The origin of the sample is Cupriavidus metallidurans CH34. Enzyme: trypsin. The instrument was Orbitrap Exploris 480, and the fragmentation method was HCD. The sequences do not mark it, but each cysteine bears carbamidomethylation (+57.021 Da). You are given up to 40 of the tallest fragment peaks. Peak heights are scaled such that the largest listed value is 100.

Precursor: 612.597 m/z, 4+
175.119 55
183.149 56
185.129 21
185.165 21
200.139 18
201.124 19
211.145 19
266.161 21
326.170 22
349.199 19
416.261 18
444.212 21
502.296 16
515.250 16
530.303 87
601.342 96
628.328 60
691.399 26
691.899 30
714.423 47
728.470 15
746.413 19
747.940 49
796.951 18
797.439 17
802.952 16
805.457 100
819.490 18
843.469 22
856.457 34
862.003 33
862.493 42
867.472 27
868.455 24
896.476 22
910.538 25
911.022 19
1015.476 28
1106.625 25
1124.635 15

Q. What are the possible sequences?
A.
1. IAKDEAPLDLTRPAIELANQIR: firm, 99%

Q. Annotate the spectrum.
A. [(175.119, "y1"), (416.261, "y3"), (530.303, "y4"), (601.342, "y5"), (714.423, "y6"), (843.469, "y7"), (1124.635, "y10"), (691.399, "y12++"), (747.940, "y13++"), (805.457, "y14++"), (862.003, "y15++"), (185.129, "b2"), (628.328, "b6"), (746.413, "b14++"), (802.952, "b15++"), (867.472, "b16++"), (349.199, "y6-NH3++"), (1106.625, "y10-H2O"), (796.951, "y14-NH3++"), (183.149, "internal PL-CO"), (200.139, "internal AK"), (211.145, "internal PL"), (326.170, "internal PLD"), (444.212, "internal AKDE"), (691.899, "y12++ M+1")]